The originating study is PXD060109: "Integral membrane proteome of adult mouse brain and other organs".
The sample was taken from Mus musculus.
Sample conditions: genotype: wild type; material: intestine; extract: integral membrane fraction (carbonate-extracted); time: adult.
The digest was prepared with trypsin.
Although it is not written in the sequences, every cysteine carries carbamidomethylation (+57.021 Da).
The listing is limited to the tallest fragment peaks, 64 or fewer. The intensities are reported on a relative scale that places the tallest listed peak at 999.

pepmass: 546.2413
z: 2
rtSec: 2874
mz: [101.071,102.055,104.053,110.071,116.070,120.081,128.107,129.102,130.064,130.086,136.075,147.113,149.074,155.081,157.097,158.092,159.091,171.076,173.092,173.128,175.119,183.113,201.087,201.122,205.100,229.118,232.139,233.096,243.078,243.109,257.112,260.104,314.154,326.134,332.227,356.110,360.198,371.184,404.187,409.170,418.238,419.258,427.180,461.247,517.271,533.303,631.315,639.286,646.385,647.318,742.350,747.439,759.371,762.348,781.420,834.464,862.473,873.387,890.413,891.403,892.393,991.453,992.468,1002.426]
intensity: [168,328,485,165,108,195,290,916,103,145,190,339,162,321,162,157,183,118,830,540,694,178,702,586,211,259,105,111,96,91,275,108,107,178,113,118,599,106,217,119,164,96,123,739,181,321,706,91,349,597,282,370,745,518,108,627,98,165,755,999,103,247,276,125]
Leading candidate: AEEDWTGAGR
Conf.: 99%
PTMs: none
Monoisotopic mass: 1090.4680 Da
Precursor error: +0.1 ppm
Neutral mass: 1090.468 Da
Stretches of unproven order: A1-E2, G7-A8
Fragment annotation: [(102.055, "imm. E"), (158.092, "y1-NH3"), (159.091, "imm. W"), (173.092, "a2"), (175.119, "y1"), (201.087, "b2"), (232.139, "y2"), (360.198, "y4"), (461.247, "y5"), (647.318, "y6"), (762.348, "y7"), (873.387, "y8-H2O"), (891.403, "y8"), (1002.426, "y9-H2O")]
Further peaks fit a co-eluting peptide: VTMQNLNDR, charge 2, m/z 545.77; its peaks: b2 201.122, y3 404.187, y4 517.271, y5 631.315, y6 759.371, y7 890.413